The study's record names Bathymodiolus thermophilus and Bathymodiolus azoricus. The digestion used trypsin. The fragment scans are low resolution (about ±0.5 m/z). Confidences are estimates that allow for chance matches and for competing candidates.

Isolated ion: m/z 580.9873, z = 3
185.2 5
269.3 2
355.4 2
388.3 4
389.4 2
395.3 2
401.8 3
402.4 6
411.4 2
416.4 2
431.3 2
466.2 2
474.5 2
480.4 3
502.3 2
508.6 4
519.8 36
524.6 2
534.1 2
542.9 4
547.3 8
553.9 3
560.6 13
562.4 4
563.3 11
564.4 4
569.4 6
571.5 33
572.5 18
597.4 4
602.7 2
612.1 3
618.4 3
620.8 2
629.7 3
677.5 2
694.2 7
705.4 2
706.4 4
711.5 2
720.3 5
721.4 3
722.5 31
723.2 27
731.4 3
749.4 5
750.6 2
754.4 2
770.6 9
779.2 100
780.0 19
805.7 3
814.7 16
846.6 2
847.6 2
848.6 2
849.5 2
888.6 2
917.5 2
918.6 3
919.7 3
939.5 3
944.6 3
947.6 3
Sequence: LAIGEIQQPNDLSSKK
Confidence: almost certain
Elemental formula: C75H129N21O26; Error: -1.0 ppm; Bonds covered: 8 of 15; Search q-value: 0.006; Observed mass: 1739.940 Da; Residues the ladder does not order: E5-I6, P9-N10, L12-K16
Fragment matches: 185.2 [b2+], 355.4 [b4+], 519.8 [y14+++], 562.4 [y5+], 597.4 [b6+], 677.5 [y6+], 722.5 [y13++], 779.2 [y14++], 814.7 [y15++], 888.6 [y8+]